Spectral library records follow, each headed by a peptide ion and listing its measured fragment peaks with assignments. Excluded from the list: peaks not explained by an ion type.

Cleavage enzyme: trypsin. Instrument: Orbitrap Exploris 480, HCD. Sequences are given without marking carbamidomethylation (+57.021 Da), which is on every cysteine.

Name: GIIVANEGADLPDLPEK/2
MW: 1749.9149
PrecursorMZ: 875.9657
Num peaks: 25
143.12 18 a2
147.11 19 y1
171.11 23 b2
185.16 9 int IV-CO
186.09 8 int AN
213.16 11 int IV
284.20 100 b3
373.21 82 y3
383.26 28 b4
414.20 7 int VANE
426.31 9 a5
454.30 13 b5
486.29 25 y4
680.36 13 b7-NH3
697.39 12 b7
698.37 90 y6
808.42 8 b9-NH3
811.46 33 y7
926.48 26 y8
997.51 17 y9
1054.54 92 y10
1183.58 30 y11
1297.63 60 y12
1368.67 75 y13
1467.73 25 y14
Probability: 99%

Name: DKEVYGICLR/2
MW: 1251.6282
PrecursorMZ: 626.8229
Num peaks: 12
136.08 36 Imm-Y
175.12 12 y1
226.12 33 b2-H2O
244.13 27 b2
355.16 15 b3-H2O
373.17 34 b3
472.24 18 b4
617.82 7 parent-H2O^2
618.34 54 y5
781.40 100 y6
880.47 64 y7
1009.51 66 y8
Probability: 99%

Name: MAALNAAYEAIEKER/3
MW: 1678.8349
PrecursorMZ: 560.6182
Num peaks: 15
102.05 83 Imm-E
104.05 100 Imm-M
136.08 61 Imm-Y
175.09 94 a2
175.12 82 y1
203.08 81 b2
274.12 59 b3
647.33 51 y11^2
703.87 30 y12^2
739.39 35 y13^2
739.88 37 y13^2 iso1
745.42 36 y6
774.90 34 y14^2
1037.52 68 y8
1108.56 48 y9
Probability: 99%